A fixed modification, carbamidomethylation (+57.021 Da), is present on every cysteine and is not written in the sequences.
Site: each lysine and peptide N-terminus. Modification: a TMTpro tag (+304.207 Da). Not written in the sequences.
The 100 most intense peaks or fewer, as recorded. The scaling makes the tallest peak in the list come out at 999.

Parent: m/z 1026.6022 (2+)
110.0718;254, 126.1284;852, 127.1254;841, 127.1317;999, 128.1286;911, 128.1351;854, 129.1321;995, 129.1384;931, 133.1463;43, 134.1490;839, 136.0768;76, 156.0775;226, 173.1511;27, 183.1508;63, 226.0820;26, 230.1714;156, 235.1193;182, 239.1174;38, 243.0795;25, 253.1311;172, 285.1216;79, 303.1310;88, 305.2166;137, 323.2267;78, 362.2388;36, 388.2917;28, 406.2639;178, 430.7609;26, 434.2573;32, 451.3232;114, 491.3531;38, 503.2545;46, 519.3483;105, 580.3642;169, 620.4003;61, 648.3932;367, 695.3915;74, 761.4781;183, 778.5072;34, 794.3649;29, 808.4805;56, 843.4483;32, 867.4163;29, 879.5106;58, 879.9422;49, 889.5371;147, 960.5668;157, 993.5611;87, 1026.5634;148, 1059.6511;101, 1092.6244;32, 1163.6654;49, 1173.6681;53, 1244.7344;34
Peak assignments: 126.13 tag reporter, 127.13 tag reporter, 127.13 tag reporter, 128.13 tag reporter, 128.14 tag reporter, 129.13 tag reporter, 129.14 tag reporter, 133.15 tag reporter, 134.15 tag reporter, 305.22 tag ion, 406.26 b1, 451.32 y1, 491.35 a2, 519.35 b2, 580.36 y2, 620.40 a3, 648.39 b3, 695.39 y3, 761.48 b4, 808.48 y4, 879.51 y5, 889.54 b5, 960.57 b6, 993.56 y6, 1059.65 b7, 1092.62 y7, 1163.67 y8, 1173.67 b8, 1244.73 b9
Proposed sequence: TIEIQAVNALDEK (confidence 99%)
Modified residues: only the fixed ones
Elemental formula: C78[13C]14H156N18[15N]4O29
Precursor mass error: +6.8 ppm
Share of listed intensity explained: 83%
Bond coverage: 12 of 12
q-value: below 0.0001
Protein match: Leucine zipper transcription factor-like protein 1 (Lztfl1, Q9JHQ5)
Protein positions: 170-182
Protein's organism: Mus musculus
Residues whose order the peaks leave open: none

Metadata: The analysed material came from Mus musculus. The protease used was trypsin. Which instrument? Orbitrap Fusion Lumos.